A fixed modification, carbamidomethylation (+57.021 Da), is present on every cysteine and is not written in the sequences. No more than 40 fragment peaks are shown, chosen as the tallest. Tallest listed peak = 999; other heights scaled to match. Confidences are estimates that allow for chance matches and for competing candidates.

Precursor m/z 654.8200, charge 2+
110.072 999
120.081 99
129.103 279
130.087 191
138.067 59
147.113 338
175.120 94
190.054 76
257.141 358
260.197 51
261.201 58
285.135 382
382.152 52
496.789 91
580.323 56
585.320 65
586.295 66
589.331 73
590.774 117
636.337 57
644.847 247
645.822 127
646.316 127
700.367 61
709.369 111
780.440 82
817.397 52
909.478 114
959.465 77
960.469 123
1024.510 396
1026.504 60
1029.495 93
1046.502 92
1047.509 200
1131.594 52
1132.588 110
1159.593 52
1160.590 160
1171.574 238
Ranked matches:
  HFDETVNRYK [99%]
Modifications: none; Mass error: -0.3 ppm; Explained intensity: 64%; Backbone bonds with an ion: 6 of 9; Taxon: Homo sapiens; Measured neutral mass: 1307.625 Da; Order not fixed by the main ion series: T5-V6, N7-Y9
Peak assignments:
- imm. H, 110.072
- imm. F, 120.081
- y1-H2O, 129.103
- y1-NH3, 130.087
- y1, 147.113
- a2, 257.141
- b2, 285.135
- b3-H2O, 382.152
- y4, 580.323
- y9++, 586.295
- prec-H2O++, 645.822
- prec-NH3++, 646.316
- y6, 780.440
- y7, 909.478
- y8, 1024.510
- y9, 1171.574

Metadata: The sample was prepared from Homo sapiens. Sample details: material: cells; extract: HLA class I bound peptides (immunoprecipitation); fraction: SCX fraction 2. Ions fragmented via HCD.